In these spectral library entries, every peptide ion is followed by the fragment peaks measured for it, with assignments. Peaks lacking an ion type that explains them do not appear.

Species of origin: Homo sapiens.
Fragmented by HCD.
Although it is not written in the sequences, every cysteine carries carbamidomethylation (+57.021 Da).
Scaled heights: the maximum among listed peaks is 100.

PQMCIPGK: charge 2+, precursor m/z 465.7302
```
1. 129.102: 14 y1-H2O
2. 130.086: 8 y1-NH3
3. 133.043: 5 imm. C(cam)
4. 147.113: 19 y1
5. 186.124: 8 y2-H2O
6. 198.123: 13 a2
7. 204.134: 22 y2
8. 226.118: 32 b2
9. 260.107: 3 internal-QM
10. 283.177: 4 y3-H2O
11. 292.077: 10 internal-MC
12. 301.186: 100 y3
13. 357.158: 11 b3
14. 405.161: 3 internal-MCI
15. 414.272: 8 y4
16. 420.137: 15 internal-QMC
17. 457.218: 4 parent-NH3++
18. 489.194: 7 a4
19. 500.161: 4 b4-NH3
20. 517.189: 20 b4
21. 533.219: 5 internal-QMCI
22. 574.299: 5 y5
23. 602.279: 5 a5
24. 613.246: 3 b5-NH3
25. 630.271: 6 b5
26. 705.340: 10 y6
27. 816.366: 6 y7-NH3
28. 833.396: 8 y7
```
Match confidence: almost certain, 99%

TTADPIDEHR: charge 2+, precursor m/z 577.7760
```
1. 110.072: 8 imm. H
2. 175.107: 19 a2
3. 175.119: 12 y1
4. 185.092: 25 b2-H2O
5. 203.102: 24 b2
6. 256.129: 11 b3-H2O
7. 288.117: 5 internal-TAD
8. 312.178: 10 y2
9. 383.696: 35 y6++
10. 389.167: 14 b4
11. 441.217: 13 y3
12. 476.732: 3 y8++
13. 556.249: 15 y4
14. 669.329: 7 y5
15. 766.382: 100 y6
16. 881.409: 19 y7
17. 952.451: 28 y8
```
Match confidence: almost certain, 99%

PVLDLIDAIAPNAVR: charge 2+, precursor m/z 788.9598
```
1. 143.118: 6 internal-AV-CO
2. 157.133: 8 internal-AI-CO
3. 169.134: 100 a2
4. 171.113: 7 internal-AV
5. 175.120: 54 y1
6. 185.130: 6 internal-AI
7. 185.166: 10 internal-VL-CO
8. 187.072: 8 internal-DA
9. 197.129: 99 b2
10. 213.161: 10 internal-VL
11. 310.215: 32 b3
12. 328.189: 6 internal-VLD
13. 342.206: 23 internal-LDL
14. 425.241: 92 b4
15. 510.328: 11 a5
16. 538.324: 49 b5
17. 556.320: 40 y5
18. 627.357: 56 y6
19. 651.404: 8 b6
20. 740.446: 36 y7
21. 811.480: 53 y8
22. 926.507: 95 y9
23. 1039.601: 63 y10
24. 1152.660: 20 y11
25. 1267.693: 37 y12
26. 1380.772: 31 y13
```
Match confidence: almost certain, 99%